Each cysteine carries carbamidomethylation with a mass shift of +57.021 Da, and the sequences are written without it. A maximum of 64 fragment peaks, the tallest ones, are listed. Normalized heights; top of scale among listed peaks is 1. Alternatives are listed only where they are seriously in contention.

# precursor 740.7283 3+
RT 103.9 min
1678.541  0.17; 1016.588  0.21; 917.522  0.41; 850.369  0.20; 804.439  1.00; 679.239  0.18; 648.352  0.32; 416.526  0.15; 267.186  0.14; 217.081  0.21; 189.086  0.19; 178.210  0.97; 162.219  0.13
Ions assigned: y5 648.35 | y7 +GV 804.44 | y8 +L 917.52 | y9 +V 1016.59 | b2 +SE 217.08 | a2 189.09
Ranking:
* SENFEELLK(+114.04)VLGVNVM(+15.99)LR (0.90)
Share of listed intensity explained: 55%
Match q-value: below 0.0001
From protein: Cellular retinoic acid-binding protein 2 (CRABP2, P29373)
Protein's organism: Homo sapiens
Order not shown by the fragments: S1-E2, N3-K9, G12-V13, N14-R18

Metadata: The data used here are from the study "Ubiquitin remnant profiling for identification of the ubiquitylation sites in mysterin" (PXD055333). Taxonomy: Homo sapiens. The study maps ubiquitylation sites in the ubiquitin ligase mysterin by ubiquitin remnant (K-ε-GG) profiling. HEK293T cells transiently expressed FLAG-tagged wild-type mysterin or its RING finger, RZ finger, ATPase, or combined mutants, or an empty mock control, each in duplicate. Conditions of this sample: strain: HEK293T; material: cells; genotype: mysterin wild type overexpression; extract: K-ε-GG ubiquitin remnant peptide enrichment. The peptides result from digestion with trypsin. Spectra from Orbitrap Fusion Lumos, fragmentation method HCD.